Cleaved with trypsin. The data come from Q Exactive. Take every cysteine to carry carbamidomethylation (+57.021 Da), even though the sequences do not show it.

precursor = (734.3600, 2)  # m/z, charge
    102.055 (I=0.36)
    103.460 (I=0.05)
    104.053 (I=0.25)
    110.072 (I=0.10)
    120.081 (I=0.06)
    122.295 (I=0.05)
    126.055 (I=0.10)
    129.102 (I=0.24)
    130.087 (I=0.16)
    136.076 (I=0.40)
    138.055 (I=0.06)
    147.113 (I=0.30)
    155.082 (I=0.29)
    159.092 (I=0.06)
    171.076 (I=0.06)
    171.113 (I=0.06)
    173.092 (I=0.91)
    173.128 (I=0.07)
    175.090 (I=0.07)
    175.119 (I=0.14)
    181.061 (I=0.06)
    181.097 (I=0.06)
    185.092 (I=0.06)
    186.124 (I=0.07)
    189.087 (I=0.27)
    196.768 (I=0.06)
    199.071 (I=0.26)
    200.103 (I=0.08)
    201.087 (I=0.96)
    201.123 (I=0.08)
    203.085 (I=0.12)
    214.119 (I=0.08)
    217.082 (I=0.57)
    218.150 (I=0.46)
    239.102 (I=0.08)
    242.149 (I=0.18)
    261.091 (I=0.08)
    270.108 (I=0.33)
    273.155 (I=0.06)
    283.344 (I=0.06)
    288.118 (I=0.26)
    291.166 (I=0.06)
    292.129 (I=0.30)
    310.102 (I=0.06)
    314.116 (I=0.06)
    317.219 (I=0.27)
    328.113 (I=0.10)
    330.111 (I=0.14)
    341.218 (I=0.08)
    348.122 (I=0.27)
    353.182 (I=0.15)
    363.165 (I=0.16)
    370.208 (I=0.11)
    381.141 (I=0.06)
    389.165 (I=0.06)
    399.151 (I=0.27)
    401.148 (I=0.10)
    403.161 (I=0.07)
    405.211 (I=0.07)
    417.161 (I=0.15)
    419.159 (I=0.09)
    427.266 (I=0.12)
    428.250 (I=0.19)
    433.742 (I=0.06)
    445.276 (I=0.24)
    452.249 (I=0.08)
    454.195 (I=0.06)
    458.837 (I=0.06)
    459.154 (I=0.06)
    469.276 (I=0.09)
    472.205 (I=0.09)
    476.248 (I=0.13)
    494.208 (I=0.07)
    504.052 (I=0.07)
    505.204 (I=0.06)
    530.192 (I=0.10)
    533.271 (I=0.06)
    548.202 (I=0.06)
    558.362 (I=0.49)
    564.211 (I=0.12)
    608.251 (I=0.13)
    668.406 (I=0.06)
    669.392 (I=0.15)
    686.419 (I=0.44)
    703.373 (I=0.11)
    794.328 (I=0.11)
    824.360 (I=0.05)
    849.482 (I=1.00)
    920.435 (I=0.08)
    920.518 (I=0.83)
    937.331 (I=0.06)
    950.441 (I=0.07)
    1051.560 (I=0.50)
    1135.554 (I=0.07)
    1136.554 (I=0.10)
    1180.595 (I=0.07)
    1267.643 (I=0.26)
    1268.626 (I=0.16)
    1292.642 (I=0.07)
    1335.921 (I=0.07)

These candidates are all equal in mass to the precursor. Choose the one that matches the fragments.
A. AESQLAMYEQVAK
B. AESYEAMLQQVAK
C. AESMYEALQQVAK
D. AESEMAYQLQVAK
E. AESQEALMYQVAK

Result: D, AESEMAYQLQVAK. b and y ions with a match: 8 for A, 9 for B, 10 for C, 15 for D and 8 for E.

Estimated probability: 0.99
Fragment ions: 102.06 (imm E), 104.05 (imm M), 129.10 (y_1-H2O), 130.09 (y_1-NH3), 136.08 (imm Y), 147.11 (y_1), 171.11 (int VA), 173.09 (a_2), 175.09 (int MA-CO), 189.09 (int ES-CO), 199.07 (int ES-H2O), 201.09 (b_2), 201.12 (y_2-NH3), 203.09 (int MA), 217.08 (int ES), 218.15 (y_2), 242.15 (int QL), 261.09 (int EM), 270.11 (b_3-H2O), 288.12 (b_3), 292.13 (int YQ), 317.22 (y_3), 330.11 (int SEM-H2O), 341.22 (int LQV), 348.12 (int SEM), 363.17 (int AYQ), 370.21 (int QLQ), 389.17 (a_4), 399.15 (b_4-H2O), 405.21 (int YQL), 417.16 (b_4), 419.16 (int SEMA), 427.27 (y_4-H2O), 428.25 (y_4-NH3), 445.28 (y_4), 452.25 (y_8-NH3++), 469.28 (int QLQV), 476.25 (int AYQL), 494.21 (int MAYQ), 530.19 (b_5-H2O), 533.27 (int YQLQ), 548.20 (b_5), 558.36 (y_5), 669.39 (y_6-NH3), 686.42 (y_6), 849.48 (y_7), 920.52 (y_8), 1051.56 (y_9), 1180.60 (y_10), 1267.64 (y_11)